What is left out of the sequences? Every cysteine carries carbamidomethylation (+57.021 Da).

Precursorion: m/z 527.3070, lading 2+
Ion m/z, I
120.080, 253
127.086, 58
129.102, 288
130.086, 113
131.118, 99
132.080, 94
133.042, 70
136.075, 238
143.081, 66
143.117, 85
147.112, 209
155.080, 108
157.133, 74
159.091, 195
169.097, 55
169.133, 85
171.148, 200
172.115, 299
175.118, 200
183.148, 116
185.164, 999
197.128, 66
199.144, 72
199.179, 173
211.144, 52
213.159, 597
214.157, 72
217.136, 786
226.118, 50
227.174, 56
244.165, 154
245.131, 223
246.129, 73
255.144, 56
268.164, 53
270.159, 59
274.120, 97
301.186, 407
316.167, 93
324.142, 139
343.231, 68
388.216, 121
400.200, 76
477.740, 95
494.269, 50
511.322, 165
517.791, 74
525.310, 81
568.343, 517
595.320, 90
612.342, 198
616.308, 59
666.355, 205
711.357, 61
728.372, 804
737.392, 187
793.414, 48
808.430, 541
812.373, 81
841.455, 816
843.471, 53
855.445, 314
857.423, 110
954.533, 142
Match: VLLCGPIGPK (99%)
Modified residues: only the fixed ones | Calculated monoisotopic mass: 1052.6052 Da | Precursor mass error: -5.5 ppm | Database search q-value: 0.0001 | Protein: ADP-dependent glucokinase (Adpgk, Q8VDL4) | Location: 175-184 | Order not shown by the fragments: P6-I7
Fragment matches:
- 127.086: internal GP-28
- 129.102: y1-18
- 130.086: y1-17
- 133.042: Imm-C(cam)
- 147.112: y1
- 155.080: internal GP
- 183.148: internal PI-28
- 185.164: a2
- 199.179: internal LL-28
- 211.144: internal PI
- 213.159: b2
- 227.174: internal LL
- 244.165: y2
- 268.164: internal GPI
- 274.120: internal LC
- 301.186: y3
- 511.322: y5
- 568.343: y6
- 728.372: y7
- 841.455: y8
- 954.533: y9

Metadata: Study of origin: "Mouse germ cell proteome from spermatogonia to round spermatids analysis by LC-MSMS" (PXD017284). Organism of origin: Mus musculus. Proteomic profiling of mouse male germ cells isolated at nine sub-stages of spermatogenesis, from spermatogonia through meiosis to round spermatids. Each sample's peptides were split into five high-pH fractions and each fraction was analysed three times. The sample: material: male germ cells; fraction: fraction 5. The peptides come from proteins digested with trypsin. These are HCD spectra acquired on Q Exactive HF.